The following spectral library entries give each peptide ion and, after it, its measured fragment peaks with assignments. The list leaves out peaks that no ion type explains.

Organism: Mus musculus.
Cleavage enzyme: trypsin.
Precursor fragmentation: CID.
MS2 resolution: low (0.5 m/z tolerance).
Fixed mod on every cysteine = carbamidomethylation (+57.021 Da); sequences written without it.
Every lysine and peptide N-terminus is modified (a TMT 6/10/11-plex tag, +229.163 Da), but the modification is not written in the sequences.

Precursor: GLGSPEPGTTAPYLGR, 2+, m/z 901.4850
287.19	59	b1+
372.29	63	a2+
400.27	137	b2+
457.21	169	b3+
516.20	185	a4+
544.17	414	b4+
545.01	52	b4+ iso1
588.22	24	y5-NH3+
605.22	232	y5+
606.19	26	y5+ iso1
659.16	22	y6-NH3+
676.29	98	y6+
742.22	113	a6+
770.27	803	b6+
771.29	91	b6+ iso1
777.40	46	y7+
892.36	729	p-H2O++
1032.54	999	y10+
1108.38	58	b10-H2O+
1126.44	68	b10+
1197.52	251	b11+
1198.44	42	b11+ iso1
1258.54	673	y12+
1259.59	108	y12+ iso1
1345.57	58	y13+
1402.45	248	y14+
1403.33	97	y14+ iso1
1457.59	41	b13+
1515.55	77	y15+
1570.72	29	b14+
1627.69	65	b15+
Est. probability: 0.99

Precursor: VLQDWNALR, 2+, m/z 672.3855
301.18	63	a1+
329.21	119	b1+
442.18	76	b2+
456.13	26	y4-NH3+
570.11	58	b3+
659.28	999	y5+
663.33	274	p-H2O++
685.16	737	b4+
686.17	77	b4+ iso1
774.20	61	y6+
985.27	40	b6+
1015.31	179	y8+
1016.35	22	y8+ iso1
1056.29	81	b7+
1169.36	102	b8+
1170.50	28	b8+ iso1
Est. probability: 0.99

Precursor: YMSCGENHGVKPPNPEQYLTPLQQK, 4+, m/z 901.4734
376.10	41	y1+
421.84	158	y5++
504.25	79	y2+
632.15	48	y3+
745.18	27	y4+
752.59	125	b16+++
795.38	306	b17+++
842.25	703	y5+
843.41	268	y5+ iso1
844.70	104	y12++ or y18+++
849.82	565	b18+++
861.57	286	b11++
887.69	843	b19+++
892.87	113	y13++
921.24	999	b20+++
941.53	38	y14++
943.24	190	y6+
944.28	118	y6+ iso1
957.11	22	b6+
991.10	83	b22+++
1015.67	160	b14++
1056.43	73	y7+
1057.46	34	y7+ iso1
1128.50	24	b16++
1192.53	53	b17++
1381.38	267	b20++
Est. probability: 0.99

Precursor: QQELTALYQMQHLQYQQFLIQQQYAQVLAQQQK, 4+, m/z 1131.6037
376.20	252	y1+
504.35	323	y2+
632.27	441	y3+
633.23	144	y3+ iso1
760.21	397	y4+
767.46	114	y11++
831.30	689	y5+
832.30	278	y5+ iso1
944.31	360	y6+
1117.16	223	b16++
1171.48	179	y8+
1242.65	134	y9+
1311.29	525	b19++
1367.89	999	b20++
1431.70	436	b21++
1496.12	257	b22++
1560.19	180	b23++
1641.77	281	b24++
1677.05	175	b25++
Est. probability: 0.99

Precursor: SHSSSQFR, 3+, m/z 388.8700
175.00	24	y1+
227.73	46	b2++
271.21	51	b3++
305.71	39	b4-H2O++
314.62	27	b4++
356.18	30	y6++
382.85	999	p-H2O+++
454.09	60	b2+
455.05	12	b2+ iso1
537.09	60	y4+
538.15	11	y4+ iso1
624.15	42	y5+
711.12	21	y6+
Est. probability: 0.99